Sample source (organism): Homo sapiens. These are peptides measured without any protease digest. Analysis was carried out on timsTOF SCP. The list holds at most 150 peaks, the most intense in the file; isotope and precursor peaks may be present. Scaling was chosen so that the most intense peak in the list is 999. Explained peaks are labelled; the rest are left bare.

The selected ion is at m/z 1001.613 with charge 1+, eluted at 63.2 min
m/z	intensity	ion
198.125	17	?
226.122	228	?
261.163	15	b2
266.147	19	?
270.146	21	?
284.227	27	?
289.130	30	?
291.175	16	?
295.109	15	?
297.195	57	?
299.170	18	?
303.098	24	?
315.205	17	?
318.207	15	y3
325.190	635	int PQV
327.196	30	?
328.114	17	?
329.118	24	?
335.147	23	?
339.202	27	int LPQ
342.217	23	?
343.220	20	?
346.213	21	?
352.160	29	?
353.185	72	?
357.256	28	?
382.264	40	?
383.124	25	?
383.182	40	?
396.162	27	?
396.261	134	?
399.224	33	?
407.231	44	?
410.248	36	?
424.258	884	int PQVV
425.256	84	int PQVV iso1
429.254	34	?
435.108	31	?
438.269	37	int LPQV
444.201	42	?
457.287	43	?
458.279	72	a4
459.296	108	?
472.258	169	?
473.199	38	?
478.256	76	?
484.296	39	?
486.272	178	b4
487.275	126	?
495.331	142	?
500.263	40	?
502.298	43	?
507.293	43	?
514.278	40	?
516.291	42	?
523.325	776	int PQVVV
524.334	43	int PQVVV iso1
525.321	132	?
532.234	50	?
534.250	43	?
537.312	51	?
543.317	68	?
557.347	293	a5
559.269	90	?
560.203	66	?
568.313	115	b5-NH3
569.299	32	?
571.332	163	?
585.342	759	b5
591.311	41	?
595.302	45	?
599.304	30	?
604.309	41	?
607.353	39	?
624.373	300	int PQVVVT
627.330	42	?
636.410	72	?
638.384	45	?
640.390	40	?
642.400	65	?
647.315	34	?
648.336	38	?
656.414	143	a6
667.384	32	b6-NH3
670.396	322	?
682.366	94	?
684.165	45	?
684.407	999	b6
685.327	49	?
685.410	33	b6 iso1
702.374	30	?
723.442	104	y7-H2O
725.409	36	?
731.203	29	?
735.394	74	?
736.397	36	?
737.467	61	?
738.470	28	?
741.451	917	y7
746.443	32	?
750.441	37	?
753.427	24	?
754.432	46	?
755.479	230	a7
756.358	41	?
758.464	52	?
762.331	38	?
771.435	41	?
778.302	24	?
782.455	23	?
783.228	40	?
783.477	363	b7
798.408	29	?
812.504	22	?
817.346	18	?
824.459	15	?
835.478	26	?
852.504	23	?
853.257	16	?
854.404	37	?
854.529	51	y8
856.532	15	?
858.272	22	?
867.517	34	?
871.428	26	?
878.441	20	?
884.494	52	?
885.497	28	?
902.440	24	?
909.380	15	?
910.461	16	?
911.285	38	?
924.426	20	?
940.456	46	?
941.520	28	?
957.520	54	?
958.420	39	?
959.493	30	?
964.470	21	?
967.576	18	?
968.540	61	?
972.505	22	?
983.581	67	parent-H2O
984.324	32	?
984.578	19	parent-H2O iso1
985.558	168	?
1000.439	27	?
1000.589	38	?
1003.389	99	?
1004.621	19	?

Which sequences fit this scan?
FLPQVVVTV
Chance of being right: 99%

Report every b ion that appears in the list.
b2, b4, b5, b6 and b7.

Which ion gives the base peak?
The annotation at m/z 684.407 is b6, which stands for the first 6 residues (FLPQVV), charge 1+.

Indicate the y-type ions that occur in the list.
y3, y7 and y8.